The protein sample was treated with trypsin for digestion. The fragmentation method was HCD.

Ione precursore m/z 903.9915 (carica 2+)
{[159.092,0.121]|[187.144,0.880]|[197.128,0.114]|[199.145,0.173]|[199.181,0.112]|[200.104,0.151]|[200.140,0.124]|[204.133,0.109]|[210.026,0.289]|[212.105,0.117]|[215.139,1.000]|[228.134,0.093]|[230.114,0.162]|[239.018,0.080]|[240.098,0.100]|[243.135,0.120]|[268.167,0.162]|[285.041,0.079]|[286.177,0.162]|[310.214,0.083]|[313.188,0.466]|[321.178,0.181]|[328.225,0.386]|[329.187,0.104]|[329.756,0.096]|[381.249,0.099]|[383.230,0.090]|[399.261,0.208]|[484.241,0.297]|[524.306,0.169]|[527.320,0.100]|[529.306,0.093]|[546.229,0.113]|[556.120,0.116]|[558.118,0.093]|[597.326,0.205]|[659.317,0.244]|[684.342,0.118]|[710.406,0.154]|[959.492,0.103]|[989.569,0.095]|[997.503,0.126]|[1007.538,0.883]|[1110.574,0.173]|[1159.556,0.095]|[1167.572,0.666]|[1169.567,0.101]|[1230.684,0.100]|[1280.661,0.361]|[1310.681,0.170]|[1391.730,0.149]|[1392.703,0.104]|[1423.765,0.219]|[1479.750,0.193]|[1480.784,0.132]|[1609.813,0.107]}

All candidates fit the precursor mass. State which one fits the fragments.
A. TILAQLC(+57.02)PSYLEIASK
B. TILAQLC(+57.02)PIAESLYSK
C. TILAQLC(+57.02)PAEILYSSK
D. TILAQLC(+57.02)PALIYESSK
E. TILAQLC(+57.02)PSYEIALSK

TILAQLC(+57.02)PAEILYSSK, option C. The b and y ions that match come to 8 for A, 9 for B, 12 for C, 9 for D and 8 for E.

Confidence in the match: 0.99
Ion assignments: 187.144 a_2; 197.128 b_2-H2O; 200.104 int. AQ; 215.139 b_2; 243.135 int. EI; 310.214 b_3-H2O; 313.188 int. LAQ; 321.178 y_3; 328.225 b_3; 381.249 b_4-H2O; 399.261 b_4; 484.241 y_4; 524.306 int. PAEIL; 527.320 b_5; 597.326 y_5; 710.406 y_6; 1007.538 y_9; 1167.572 y_10; 1280.661 y_11; 1479.750 y_13